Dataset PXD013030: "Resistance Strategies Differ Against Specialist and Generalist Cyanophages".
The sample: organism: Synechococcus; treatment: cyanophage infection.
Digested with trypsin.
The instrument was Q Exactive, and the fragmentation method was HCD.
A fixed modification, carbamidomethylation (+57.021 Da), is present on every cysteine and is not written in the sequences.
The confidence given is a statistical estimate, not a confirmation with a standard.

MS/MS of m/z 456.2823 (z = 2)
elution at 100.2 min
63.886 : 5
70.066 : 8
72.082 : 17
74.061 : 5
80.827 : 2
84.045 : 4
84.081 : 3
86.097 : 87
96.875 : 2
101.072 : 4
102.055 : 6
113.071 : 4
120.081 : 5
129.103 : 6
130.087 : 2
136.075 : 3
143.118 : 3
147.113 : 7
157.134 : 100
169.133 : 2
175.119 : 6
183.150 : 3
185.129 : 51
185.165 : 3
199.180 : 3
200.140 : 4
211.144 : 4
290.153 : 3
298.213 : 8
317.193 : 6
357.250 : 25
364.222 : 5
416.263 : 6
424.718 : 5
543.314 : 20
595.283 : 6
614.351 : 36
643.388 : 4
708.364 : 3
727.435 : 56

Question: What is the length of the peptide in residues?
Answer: 9 residues long.

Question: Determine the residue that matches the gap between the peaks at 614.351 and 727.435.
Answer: The difference is 113.084, which corresponds to leucine or isoleucine (L/I), residue mass 113.084.

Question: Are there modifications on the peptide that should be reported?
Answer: The answer is no.

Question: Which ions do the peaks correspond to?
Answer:
P immonium	70.066
E-H2O immonium	84.045
K-NH3 immonium	84.081
L/I immonium	86.097
E immonium	102.055
y1-H2O	129.103
y1-NH3	130.087
y1	147.113
a2	157.134
internal PI-CO	183.150
b2	185.129
internal PI	211.144
b3	298.213
y3	357.250
y7++	364.222
y5	543.314
y6	614.351
y7	727.435

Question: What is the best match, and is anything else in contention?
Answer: AILAGEPIK, 99%

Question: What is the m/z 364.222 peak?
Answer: The ion at m/z 364.222 is y7++, corresponding to the last 7 residues (LAGEPIK), charge 2+.

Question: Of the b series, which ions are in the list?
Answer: b2 and b3.

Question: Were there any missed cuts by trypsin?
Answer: No missed cleavages.